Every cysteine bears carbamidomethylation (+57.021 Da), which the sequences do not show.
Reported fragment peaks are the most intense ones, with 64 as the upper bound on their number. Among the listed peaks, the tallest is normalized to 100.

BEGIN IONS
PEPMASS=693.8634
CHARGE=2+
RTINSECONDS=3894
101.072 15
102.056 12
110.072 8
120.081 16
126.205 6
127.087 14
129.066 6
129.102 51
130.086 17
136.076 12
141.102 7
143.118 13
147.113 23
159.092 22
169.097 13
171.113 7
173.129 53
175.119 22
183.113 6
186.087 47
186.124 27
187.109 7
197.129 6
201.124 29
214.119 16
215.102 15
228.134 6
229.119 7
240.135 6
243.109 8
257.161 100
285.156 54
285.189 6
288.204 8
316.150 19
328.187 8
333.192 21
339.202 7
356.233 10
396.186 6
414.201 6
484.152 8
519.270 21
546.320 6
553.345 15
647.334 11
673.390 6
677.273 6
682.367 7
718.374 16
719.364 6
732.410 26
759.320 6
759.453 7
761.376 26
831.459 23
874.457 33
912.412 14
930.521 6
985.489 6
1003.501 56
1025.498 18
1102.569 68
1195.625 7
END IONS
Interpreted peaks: 147.113 y1, 333.192 y2, 519.270 y3, 647.334 y4, 761.376 y5, 874.457 y6, 1003.501 y7, 1102.569 y8, 129.066 b2, 186.087 b3, 285.156 b4, 129.102 y1-H2O, 130.086 y1-NH3, 985.489 y7-H2O, 101.072 a2, 257.161 a4, 214.119 int. GGV, 328.187 int. VVE, 102.056 E immonium, 159.092 W immonium
Best hit: AGGVVELNQWWK
Certainty: 99%
Mods: none | Formula: C65H95N17O17 | Error: +2.2 ppm | Explained intensity: 54% | Cleavages seen: 10 of 11 | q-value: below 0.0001 | Measured neutral mass: 1385.712 Da | Order not shown by the fragments: A1-G2

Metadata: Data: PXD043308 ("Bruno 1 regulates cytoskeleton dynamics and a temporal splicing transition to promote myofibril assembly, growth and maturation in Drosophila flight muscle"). The origin of the sample is Drosophila melanogaster. Proteins were digested with trypsin. Data were collected with HCD fragmentation on Q Exactive HF.